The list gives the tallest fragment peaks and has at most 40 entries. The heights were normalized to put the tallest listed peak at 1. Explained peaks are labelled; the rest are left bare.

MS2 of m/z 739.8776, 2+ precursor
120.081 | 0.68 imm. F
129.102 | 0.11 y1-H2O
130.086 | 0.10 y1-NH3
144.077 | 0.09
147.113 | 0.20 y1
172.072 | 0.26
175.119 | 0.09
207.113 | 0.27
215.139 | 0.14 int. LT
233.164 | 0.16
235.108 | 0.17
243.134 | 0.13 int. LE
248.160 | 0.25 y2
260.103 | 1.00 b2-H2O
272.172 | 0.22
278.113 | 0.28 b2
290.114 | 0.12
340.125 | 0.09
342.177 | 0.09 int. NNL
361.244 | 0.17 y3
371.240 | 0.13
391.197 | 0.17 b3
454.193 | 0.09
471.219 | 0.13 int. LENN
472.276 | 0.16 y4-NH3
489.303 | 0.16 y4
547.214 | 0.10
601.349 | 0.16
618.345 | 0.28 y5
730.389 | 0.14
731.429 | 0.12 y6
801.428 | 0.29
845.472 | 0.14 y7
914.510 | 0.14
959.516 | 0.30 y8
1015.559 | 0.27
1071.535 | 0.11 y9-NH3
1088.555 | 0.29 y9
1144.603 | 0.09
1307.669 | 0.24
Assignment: (carb)-SFLENNLEQLTK (99%)
Mods: carbamylation on the N-terminus
Chemical formula: C64H103N17O23
Precursor mass error: -0.4 ppm
Backbone bonds with an ion: 10 of 11
Residues the ladder does not order: S1-F2

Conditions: The sample derives from Homo sapiens. Recorded for this sample: clinical group: histologically normal; time: adult; material: monocytes; extract: basic reversed-phase peptide fractionation; method: basic reversed-phase fractionation, LTQ Orbitrap Elite; fraction: 27. These are HCD spectra.